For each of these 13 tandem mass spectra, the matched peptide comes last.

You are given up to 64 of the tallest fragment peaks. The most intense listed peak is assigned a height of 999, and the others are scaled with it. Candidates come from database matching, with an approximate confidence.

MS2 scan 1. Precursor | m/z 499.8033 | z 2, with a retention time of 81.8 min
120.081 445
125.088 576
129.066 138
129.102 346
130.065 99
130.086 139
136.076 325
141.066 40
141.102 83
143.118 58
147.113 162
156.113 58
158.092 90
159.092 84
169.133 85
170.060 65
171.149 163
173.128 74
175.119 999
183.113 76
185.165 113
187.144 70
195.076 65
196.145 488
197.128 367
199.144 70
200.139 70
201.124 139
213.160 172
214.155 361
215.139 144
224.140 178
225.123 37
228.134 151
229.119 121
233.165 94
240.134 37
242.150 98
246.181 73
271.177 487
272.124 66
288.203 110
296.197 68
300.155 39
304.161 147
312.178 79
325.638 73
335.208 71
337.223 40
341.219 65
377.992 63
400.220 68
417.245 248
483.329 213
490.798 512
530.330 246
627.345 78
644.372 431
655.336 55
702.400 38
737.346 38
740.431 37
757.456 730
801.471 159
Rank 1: QILNIIER 0.99
Modified residues: none
Intensity explained: 39%
What each peak is:
mz,ion
158.092,y1-NH3
175.119,y1
214.155,a2
224.140,b2-H2O
225.123,b2-NH3
242.150,b2
304.161,y2
337.223,b3-H2O
341.219,int. ILN
400.220,y3-NH3
417.245,y3
490.798,parent-H2O^2
530.330,y4
627.345,y5-NH3
644.372,y5
740.431,y6-NH3
757.456,y6

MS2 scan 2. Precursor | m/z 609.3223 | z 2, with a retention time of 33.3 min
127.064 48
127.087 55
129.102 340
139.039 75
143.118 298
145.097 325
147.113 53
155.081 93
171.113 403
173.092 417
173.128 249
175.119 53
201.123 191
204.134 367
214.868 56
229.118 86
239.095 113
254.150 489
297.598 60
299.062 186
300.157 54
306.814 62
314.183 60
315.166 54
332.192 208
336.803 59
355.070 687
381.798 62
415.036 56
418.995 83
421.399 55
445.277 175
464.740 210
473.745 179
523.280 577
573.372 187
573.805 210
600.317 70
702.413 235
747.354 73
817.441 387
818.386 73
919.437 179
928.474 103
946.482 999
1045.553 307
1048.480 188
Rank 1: ATVEDEKLQGK 0.99
Modified residues: none
Intensity explained: 69%
What each peak is:
mz,ion
129.102,y1-H2O
145.097,a2
147.113,y1
155.081,b2-H2O
173.092,b2
173.128,int. TV-CO
201.123,int. TV
204.134,y2
229.118,int. VE
254.150,b3-H2O
314.183,y3-H2O
315.166,y3-NH3
332.192,y3
445.277,y4
464.740,y8-H2O^2
473.745,y8^2
523.280,y9^2
573.372,y5
573.805,y10^2
600.317,parent-H2O^2
702.413,y6
817.441,y7
928.474,y8-H2O
946.482,y8
1045.553,y9

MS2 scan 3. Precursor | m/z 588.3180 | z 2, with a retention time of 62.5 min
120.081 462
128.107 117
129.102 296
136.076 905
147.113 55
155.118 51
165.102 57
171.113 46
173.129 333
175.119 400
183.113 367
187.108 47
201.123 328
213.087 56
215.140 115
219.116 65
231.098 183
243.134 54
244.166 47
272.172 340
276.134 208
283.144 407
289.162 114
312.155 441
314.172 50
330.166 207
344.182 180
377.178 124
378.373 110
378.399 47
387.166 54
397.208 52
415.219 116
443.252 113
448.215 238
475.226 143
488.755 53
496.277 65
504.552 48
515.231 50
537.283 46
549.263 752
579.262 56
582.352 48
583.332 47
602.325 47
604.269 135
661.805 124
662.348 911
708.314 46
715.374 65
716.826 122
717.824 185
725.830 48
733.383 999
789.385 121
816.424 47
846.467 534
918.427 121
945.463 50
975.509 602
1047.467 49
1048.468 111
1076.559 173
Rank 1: VTELALTASDR 0.99
Modified residues: none
Intensity explained: 59%
What each peak is:
mz,ion
173.129,a2
175.119,y1
183.113,b2-H2O
201.123,b2
213.087,int. TE-H2O
215.140,int. LT
231.098,int. TE
243.134,int. EL
312.155,b3-H2O
314.172,int. ELA
330.166,b3
344.182,int. TEL
377.178,y3
415.219,int. TELA
443.252,b4
448.215,y4
496.277,b5-H2O
549.263,y5
662.348,y6
715.374,y7-H2O
733.383,y7
846.467,y8
975.509,y9
1076.559,y10

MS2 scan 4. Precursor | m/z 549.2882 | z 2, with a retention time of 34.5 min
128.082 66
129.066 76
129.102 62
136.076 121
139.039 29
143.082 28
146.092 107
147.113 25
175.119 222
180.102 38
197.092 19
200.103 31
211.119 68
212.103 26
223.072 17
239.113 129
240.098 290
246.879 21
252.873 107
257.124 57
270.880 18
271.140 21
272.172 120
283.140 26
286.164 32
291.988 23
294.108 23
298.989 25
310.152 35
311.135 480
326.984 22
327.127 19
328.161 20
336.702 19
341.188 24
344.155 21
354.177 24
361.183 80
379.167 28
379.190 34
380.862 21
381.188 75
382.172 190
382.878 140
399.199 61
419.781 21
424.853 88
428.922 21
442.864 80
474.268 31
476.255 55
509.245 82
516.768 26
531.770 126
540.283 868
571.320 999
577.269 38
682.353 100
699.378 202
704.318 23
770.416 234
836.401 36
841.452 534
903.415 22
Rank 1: QQAAQPLGER 0.99
Modified residues: none
Intensity explained: 73%
What each peak is:
mz,ion
143.082,int. AA
175.119,y1
200.103,int. QA
239.113,b2-H2O
240.098,b2-NH3
257.124,b2
271.140,int. QAA
286.164,y5^2
310.152,b3-H2O
311.135,b3-NH3
328.161,b3
341.188,y6-H2O^2
344.155,y3-NH3
361.183,y3
381.188,b4-H2O
382.172,b4-NH3
399.199,b4
474.268,y4
476.255,y9-H2O^2
509.245,b5-H2O
540.283,parent-H2O^2
571.320,y5
682.353,y6-NH3
699.378,y6
770.416,y7
841.452,y8

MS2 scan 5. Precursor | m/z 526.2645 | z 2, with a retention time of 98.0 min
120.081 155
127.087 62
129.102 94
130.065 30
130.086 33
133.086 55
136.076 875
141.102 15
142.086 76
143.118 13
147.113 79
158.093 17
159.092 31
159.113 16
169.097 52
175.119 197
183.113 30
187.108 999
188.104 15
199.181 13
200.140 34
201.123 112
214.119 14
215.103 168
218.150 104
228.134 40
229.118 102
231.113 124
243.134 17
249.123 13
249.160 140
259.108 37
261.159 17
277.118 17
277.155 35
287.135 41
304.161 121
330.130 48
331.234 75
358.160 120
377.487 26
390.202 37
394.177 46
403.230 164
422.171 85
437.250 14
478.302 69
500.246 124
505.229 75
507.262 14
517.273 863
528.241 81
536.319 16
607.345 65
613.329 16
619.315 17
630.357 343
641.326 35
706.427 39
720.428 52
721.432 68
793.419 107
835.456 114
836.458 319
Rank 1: [Gln->pyro-Glu]-QFYINVER 0.99
Modified residues: cyclisation to pyroglutamate on the N-terminus
Intensity explained: 54%
What each peak is:
mz,ion
120.081,immonium F
136.076,immonium Y
158.093,y1-NH3
175.119,y1
200.140,int. IN-CO
201.123,int. VE-CO
214.119,int. NV
228.134,int. IN
229.118,int. VE
231.113,a2
249.160,int. YI-CO
259.108,b2
277.155,int. YI
287.135,y2-NH3
304.161,y2
394.177,a3
403.230,y3
422.171,b3
500.246,y4-NH3
517.273,y4
613.329,y5-NH3
630.357,y5
793.419,y6

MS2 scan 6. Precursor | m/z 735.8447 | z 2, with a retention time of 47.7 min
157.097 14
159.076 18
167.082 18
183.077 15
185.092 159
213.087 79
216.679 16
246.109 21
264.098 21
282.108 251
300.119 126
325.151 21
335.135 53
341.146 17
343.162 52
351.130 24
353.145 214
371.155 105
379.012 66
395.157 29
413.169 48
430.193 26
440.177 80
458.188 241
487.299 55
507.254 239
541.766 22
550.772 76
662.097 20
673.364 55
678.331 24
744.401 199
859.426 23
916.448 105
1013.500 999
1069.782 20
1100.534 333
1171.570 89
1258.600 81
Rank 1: DPSASPGDAGEQAIR 0.99
Modified residues: none
Intensity explained: 91%
What each peak is:
mz,ion
159.076,int. SA
185.092,a2
213.087,b2
246.109,int. SAS
282.108,b3-H2O
300.119,b3
341.146,int. PGDA
343.162,a4
353.145,b4-H2O
371.155,b4
430.193,a5
440.177,b5-H2O
458.188,b5
487.299,y4
507.254,y10^2
541.766,y11-H2O^2
550.772,y11^2
673.364,y6
678.331,y14^2
744.401,y7
859.426,y8
916.448,y9
1013.500,y10
1100.534,y11
1171.570,y12
1258.600,y13

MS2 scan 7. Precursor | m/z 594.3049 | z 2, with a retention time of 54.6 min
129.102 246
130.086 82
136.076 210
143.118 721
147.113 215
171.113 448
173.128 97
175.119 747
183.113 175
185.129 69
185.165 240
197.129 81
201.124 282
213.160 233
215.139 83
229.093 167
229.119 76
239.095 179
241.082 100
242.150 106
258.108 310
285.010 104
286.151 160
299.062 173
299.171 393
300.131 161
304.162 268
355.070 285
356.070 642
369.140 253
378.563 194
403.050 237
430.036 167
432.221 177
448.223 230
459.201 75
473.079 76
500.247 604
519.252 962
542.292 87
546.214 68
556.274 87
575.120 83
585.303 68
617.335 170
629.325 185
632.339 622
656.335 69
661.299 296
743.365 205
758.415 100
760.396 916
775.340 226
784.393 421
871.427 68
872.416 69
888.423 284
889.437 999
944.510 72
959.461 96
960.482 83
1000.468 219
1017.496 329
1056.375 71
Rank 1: GLQEQLSQER 0.99
Modified residues: none
Intensity explained: 57%
What each peak is:
mz,ion
143.118,a2
171.113,b2
173.128,int. LS-CO
175.119,y1
183.113,int. LS-H2O
201.124,int. LS
242.150,int. LQ
258.108,int. QE
286.151,y2-H2O
299.171,b3
304.162,y2
432.221,y3
500.247,y8-H2O^2
519.252,y4
556.274,b5
585.303,parent-H2O^2
632.339,y5
743.365,y6-NH3
760.396,y6
871.427,y7-H2O
872.416,y7-NH3
889.437,y7
1000.468,y8-NH3
1017.496,y8

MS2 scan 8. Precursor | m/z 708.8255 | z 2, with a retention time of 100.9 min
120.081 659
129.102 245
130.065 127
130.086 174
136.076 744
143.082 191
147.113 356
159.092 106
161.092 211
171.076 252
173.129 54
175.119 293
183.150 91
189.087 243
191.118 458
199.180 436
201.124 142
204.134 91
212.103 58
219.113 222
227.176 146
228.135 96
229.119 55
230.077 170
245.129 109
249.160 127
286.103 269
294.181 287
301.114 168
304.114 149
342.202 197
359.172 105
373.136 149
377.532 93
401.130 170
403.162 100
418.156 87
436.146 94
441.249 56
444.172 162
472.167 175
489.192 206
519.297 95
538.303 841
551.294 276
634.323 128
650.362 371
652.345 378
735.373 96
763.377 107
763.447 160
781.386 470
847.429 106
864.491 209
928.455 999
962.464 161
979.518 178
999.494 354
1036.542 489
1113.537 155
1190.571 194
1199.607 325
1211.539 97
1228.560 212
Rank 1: STDNAFENPFFK 0.99
Modified residues: none
Intensity explained: 57%
What each peak is:
mz,ion
120.081,immonium F
129.102,y1-H2O
130.086,y1-NH3
147.113,y1
161.092,a2
171.076,b2-H2O
189.087,b2
191.118,int. AF-CO
212.103,int. NP
219.113,int. AF
230.077,int. DN
245.129,int. PF
286.103,b3-H2O
294.181,y2
301.114,int. DNA
304.114,b3
359.172,int. NPF
401.130,b4-NH3
418.156,b4
441.249,y3
472.167,b5-NH3
489.192,b5
538.303,y4
652.345,y5
763.377,y6-H2O
781.386,y6
928.455,y7
999.494,y8
1113.537,y9
1211.539,y10-NH3
1228.560,y10

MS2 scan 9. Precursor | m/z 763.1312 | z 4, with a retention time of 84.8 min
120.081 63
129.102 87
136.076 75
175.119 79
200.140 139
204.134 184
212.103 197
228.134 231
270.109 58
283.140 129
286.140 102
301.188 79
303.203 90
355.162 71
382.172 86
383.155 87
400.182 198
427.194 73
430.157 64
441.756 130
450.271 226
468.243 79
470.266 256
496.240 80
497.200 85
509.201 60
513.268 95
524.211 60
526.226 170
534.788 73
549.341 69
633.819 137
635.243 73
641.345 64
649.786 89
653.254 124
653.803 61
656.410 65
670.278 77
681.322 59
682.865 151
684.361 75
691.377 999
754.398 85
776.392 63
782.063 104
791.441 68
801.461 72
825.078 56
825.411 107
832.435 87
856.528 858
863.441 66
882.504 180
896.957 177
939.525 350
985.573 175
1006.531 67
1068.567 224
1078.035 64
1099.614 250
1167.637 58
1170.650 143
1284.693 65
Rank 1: GDINIEGPSM[Oxidation]NIEGPDLNVEGPEGGLKGPK 0.90
Modified residues: oxidation on M10
Intensity explained: 32%
What each peak is:
mz,ion
129.102,y1-H2O
228.134,int. GGL
270.109,int. GPD
286.140,b3
301.188,y3
382.172,b4-H2O
383.155,b4-NH3
400.182,b4
441.756,y9^2
470.266,y10^2
496.240,b5-NH3
513.268,b5
534.788,y11^2
641.345,y13^2
656.410,y7
681.322,b7-H2O
832.435,y17^2
882.504,y9
896.957,y18^2
939.525,y10
1068.567,y11
1167.637,y12

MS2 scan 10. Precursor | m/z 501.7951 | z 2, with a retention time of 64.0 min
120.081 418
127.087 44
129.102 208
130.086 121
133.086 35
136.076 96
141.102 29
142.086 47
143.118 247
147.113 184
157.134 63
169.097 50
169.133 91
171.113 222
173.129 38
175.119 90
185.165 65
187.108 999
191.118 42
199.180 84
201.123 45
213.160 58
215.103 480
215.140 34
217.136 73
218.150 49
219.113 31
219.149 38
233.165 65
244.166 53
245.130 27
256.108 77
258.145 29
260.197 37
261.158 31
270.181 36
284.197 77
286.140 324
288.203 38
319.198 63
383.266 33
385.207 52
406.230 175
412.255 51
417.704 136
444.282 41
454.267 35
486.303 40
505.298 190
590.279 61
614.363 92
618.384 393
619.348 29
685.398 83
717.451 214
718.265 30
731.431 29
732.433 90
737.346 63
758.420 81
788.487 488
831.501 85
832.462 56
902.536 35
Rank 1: DVAVLVSTAK 0.99
Modified residues: none
Intensity explained: 65%
What each peak is:
mz,ion
129.102,y1-H2O
130.086,y1-NH3
143.118,int. VA-CO
147.113,y1
171.113,int. VA
185.165,int. VL-CO
187.108,a2
201.123,y2-NH3
213.160,int. VL
215.103,b2
218.150,y2
258.145,a3
270.181,int. VAV
284.197,int. AVL
286.140,b3
319.198,y3
383.266,int. VAVL
385.207,b4
406.230,y4
444.282,y9^2
505.298,y5
618.384,y6
717.451,y7
788.487,y8

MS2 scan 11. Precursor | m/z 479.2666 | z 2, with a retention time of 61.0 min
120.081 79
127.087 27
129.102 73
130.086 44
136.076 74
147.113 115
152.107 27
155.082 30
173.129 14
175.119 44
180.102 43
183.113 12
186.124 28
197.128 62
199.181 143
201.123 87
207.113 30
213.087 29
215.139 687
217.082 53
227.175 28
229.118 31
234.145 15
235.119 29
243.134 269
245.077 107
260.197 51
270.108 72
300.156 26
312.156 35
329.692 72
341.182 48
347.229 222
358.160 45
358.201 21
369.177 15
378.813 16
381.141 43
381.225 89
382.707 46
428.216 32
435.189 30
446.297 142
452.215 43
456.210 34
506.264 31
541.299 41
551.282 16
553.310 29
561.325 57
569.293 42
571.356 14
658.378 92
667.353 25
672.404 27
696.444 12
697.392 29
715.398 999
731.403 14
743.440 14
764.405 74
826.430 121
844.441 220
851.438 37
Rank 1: LEGPDVSLK 0.99
Modified residues: none
Intensity explained: 69%
What each peak is:
mz,ion
127.087,int. GP-CO
129.102,y1-H2O
130.086,y1-NH3
147.113,y1
155.082,int. GP
173.129,int. SL-CO
183.113,int. SL-H2O
201.123,int. SL
213.087,int. PD
215.139,a2
243.134,b2
260.197,y2
270.108,int. GPD
300.156,b3
312.156,int. PDV
329.692,y6^2
347.229,y3
358.201,y7^2
369.177,int. GPDV
446.297,y4
561.325,y5
658.378,y6
697.392,y7-H2O
715.398,y7
826.430,y8-H2O
844.441,y8

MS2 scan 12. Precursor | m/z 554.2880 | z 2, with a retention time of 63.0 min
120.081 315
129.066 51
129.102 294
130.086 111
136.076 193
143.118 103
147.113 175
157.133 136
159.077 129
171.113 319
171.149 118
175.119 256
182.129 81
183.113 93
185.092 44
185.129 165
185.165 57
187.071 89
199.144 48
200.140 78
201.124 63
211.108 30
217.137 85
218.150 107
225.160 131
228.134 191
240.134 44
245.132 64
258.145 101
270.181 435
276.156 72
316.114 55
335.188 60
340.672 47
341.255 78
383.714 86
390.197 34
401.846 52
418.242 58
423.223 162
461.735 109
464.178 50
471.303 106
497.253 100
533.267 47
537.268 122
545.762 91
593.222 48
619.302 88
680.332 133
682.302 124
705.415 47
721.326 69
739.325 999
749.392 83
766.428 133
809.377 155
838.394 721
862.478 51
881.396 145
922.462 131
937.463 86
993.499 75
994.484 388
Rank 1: IGVVGGSDFEK 0.99
Modified residues: none
Intensity explained: 51%
What each peak is:
mz,ion
120.081,immonium F
129.102,y1-H2O
130.086,y1-NH3
143.118,a2
147.113,y1
171.113,b2
171.149,int. VV-CO
199.144,int. VV
258.145,y2-H2O
270.181,b3
276.156,y2
423.223,y3
682.302,y6
739.325,y7
838.394,y8
937.463,y9
994.484,y10

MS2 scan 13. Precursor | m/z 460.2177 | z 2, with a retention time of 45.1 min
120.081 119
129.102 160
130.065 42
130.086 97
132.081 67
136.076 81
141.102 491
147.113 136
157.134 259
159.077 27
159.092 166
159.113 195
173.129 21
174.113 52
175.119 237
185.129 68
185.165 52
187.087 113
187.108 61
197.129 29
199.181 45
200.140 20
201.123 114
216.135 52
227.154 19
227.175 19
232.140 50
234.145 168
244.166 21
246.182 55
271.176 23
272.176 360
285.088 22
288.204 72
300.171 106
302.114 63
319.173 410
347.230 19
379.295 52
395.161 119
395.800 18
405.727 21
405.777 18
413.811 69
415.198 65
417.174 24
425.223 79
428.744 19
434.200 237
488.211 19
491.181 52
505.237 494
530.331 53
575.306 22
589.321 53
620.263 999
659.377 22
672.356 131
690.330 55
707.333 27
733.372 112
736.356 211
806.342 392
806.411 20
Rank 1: LWDM[Oxidation]NPK 0.90
Modified residues: oxidation on M4
Intensity explained: 16%
What each peak is:
mz,ion
129.102,y1-H2O
130.086,y1-NH3
147.113,y1
159.092,immonium W
244.166,y2
272.176,a2
300.171,b2
395.161,y6-NH3^2
415.198,b3

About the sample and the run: Derived from Homo sapiens. Proteins were cut into peptides with trypsin. Precursors were fragmented using HCD; instrument: Q Exactive.